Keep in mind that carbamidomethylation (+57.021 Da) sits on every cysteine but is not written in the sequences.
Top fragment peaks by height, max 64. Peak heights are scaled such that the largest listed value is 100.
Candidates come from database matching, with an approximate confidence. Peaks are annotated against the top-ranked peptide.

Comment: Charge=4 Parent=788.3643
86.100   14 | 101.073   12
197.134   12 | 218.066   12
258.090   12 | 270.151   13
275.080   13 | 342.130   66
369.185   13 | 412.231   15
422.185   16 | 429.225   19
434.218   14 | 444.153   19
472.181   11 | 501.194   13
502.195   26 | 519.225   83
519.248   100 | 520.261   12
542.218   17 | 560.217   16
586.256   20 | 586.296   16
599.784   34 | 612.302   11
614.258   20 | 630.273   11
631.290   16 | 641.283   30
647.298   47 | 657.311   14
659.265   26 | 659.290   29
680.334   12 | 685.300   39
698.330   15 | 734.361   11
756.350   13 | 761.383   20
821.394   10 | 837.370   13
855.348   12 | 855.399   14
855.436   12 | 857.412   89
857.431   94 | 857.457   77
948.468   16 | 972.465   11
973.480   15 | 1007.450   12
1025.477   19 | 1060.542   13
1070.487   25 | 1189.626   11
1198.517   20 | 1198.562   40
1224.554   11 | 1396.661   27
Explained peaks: 422.185 -> y3 | 519.225 -> y4 | 647.298 -> y5 | 857.431 -> y7 | 429.225 -> y7++ | 972.465 -> y8 | 1198.562 -> y10 | 599.784 -> y10++ | 1396.661 -> y12 | 734.361 -> y13++ | 275.080 -> b3 | 560.217 -> b6 | 659.290 -> b7 | 756.350 -> b8 | 855.399 -> b9 | 1070.487 -> b11 | 630.273 -> y5-NH3 | 641.283 -> b7-H2O | 631.290 -> a7 | 342.130 -> internal PED | 680.334 -> internal PEDPLQ | 86.100 -> imm(L/I) | 101.073 -> imm(Q)
Sequence: GCGLGDVPVSQPCGEGIAPTPEDPLQPSCR (0.90)
Modified residues: only the fixed ones
Formula: C130H208N38O47S3
Precursor error: +2.1 ppm
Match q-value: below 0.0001
Protein match: Protein AHNAK2 (AHNAK2, Q8IVF2)
Position in protein: 5135-5164
Order taken from the database: G1-G3, L4-D6, S10-Q11, P12-I17, P19-T20, P21-E22, P24-L25, S28-R30

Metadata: Organism: Homo sapiens. Recorded for this sample: strain: TIG-120; material: dermal fibroblast cells. Enzyme: trypsin. Instrument = TripleTOF 5600.